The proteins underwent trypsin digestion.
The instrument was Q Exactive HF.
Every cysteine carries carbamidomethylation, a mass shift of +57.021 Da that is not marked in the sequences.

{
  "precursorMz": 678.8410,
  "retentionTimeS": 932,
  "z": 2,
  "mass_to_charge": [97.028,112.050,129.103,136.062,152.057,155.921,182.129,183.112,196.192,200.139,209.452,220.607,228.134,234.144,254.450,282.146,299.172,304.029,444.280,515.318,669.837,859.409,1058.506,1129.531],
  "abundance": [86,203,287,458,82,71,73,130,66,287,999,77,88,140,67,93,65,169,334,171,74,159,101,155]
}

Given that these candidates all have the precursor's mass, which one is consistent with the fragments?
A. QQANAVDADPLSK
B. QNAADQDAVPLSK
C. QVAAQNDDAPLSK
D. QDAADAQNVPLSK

C = QVAAQNDDAPLSK.

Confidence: 99%
Annotated peaks: 444.280 y4+; 129.103 y1-H2O+; 200.139 a2+; 515.318 y5+; 859.409 y8+; 1129.531 y11+; 234.144 y2+; 1058.506 y10+; 282.146 b3-NH3+; 228.134 b2+; 669.837 p-H2O++; 299.172 b3+